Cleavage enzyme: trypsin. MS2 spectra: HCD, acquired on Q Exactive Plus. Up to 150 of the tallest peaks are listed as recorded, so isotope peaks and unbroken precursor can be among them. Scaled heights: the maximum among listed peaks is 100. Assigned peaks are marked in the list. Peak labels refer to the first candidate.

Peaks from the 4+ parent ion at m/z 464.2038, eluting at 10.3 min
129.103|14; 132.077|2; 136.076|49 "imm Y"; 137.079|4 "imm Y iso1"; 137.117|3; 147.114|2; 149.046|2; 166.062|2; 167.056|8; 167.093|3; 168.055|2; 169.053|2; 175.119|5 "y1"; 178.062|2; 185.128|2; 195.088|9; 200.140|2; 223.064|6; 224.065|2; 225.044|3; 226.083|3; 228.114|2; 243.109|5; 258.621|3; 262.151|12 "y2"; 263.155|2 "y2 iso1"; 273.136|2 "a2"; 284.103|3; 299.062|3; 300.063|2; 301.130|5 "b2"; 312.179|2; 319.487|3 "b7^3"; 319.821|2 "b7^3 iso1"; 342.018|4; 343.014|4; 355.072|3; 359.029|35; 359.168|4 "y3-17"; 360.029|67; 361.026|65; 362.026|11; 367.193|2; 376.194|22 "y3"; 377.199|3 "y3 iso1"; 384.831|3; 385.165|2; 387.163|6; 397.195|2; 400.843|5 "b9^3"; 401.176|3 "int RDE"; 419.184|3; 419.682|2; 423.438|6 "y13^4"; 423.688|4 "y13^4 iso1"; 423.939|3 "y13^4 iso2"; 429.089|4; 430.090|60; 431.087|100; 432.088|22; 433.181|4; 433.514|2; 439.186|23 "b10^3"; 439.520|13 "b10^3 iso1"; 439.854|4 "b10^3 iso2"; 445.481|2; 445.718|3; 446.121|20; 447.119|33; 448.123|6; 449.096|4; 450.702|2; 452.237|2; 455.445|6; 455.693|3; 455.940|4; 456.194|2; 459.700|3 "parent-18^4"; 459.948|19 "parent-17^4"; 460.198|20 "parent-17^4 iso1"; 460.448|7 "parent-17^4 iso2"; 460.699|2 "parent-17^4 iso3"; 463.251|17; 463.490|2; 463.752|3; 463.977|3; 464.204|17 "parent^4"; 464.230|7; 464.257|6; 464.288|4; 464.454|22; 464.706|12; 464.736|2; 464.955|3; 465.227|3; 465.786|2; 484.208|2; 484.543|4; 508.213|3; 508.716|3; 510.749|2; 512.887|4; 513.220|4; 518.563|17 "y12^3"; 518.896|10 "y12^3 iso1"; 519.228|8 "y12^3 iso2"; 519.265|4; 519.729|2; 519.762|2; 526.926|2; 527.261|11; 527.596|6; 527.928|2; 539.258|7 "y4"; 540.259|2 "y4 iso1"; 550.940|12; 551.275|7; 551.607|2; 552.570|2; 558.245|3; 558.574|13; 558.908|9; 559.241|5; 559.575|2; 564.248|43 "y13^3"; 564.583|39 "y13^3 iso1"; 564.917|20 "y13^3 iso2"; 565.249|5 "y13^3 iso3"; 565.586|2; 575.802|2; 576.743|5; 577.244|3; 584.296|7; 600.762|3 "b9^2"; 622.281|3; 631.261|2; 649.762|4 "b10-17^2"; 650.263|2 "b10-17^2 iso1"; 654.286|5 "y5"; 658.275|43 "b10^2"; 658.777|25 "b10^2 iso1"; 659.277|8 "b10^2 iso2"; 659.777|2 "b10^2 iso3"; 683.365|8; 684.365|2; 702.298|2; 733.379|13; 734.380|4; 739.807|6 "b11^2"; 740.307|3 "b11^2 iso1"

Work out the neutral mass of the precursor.
Take the m/z, subtract 1.00728, multiply what remains by 4, and you get 1852.786 Da.

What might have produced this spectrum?
YHNNRRDEDDYNSR
Posterior probability: 99%